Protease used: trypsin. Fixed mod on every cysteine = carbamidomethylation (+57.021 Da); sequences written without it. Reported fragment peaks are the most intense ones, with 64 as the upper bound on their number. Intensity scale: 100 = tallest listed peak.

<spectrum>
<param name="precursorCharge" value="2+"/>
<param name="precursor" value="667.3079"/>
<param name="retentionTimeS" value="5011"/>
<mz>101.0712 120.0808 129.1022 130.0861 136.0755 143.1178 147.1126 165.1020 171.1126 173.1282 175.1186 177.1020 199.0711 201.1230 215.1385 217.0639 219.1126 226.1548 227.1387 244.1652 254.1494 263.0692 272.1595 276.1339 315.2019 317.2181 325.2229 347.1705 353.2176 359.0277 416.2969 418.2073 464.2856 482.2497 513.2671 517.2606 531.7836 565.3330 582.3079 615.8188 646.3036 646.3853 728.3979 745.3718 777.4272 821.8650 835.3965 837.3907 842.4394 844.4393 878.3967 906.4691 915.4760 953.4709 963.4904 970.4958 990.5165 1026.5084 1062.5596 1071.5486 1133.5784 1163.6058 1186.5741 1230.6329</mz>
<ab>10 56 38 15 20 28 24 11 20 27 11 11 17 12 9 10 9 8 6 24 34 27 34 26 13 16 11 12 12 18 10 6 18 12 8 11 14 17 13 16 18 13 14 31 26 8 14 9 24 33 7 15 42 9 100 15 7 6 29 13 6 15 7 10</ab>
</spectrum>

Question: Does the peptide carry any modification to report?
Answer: Yes. Mods: oxidation on M1.

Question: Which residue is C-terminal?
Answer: Lysine (K)

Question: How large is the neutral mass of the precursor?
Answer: 1332.601 Da. Working: subtract the proton mass 1.00728 from the m/z, then multiply by 2.

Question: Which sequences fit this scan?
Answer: M[Oxidation]DTQNYTFGIK, secure, 99%

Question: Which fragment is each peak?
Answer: 147.1126 = y1 | 317.2181 = y3 | 464.2856 = y4 | 565.3330 = y5 | 728.3979 = y6 | 842.4394 = y7 | 970.4958 = y8 | 1071.5486 = y9 | 1186.5741 = y10 | 263.0692 = b2 | 129.1022 = y1-18 | 130.0861 = y1-17 | 953.4709 = y8-17 | 199.0711 = b2-64 | 101.0712 = imm(Q) | 120.0808 = imm(F) | 136.0755 = imm(Y)

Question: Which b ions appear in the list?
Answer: b2.